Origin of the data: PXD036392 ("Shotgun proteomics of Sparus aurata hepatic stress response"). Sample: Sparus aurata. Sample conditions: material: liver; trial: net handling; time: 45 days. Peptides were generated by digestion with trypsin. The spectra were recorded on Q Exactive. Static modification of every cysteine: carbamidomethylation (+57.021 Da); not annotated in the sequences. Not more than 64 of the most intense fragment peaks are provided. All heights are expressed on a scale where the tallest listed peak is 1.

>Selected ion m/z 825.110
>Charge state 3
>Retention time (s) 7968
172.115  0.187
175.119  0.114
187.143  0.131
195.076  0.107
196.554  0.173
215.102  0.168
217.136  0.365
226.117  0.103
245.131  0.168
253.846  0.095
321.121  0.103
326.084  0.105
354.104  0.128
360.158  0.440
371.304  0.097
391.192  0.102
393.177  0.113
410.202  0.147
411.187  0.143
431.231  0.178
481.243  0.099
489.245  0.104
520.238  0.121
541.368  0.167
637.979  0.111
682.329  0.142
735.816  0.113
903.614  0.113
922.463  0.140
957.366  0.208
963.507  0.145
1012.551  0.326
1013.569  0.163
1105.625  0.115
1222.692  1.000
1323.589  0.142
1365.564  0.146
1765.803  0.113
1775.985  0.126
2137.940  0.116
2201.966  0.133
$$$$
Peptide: MLDVYTQISSIPIGYNHPALLK
Certainty: probable
Alternative assignments: -
Modified residues: none
Calculated mass: 2472.3087 Da
Matched intensity: 41%
Backbone bonds with an ion: 6 of 21
Observed mass: 2472.308 Da
Stretches of unproven order: M1-L2, V4-I11, P12-I13, G14-H17, P18-A19, L20-K22
Peak labels:
y3 2+	187.143
y5	541.368
y9	1012.551
y11	1222.692
b2	245.131
b3	360.158
a2	217.136
YTQ internal	393.177
PIGYNH internal	682.329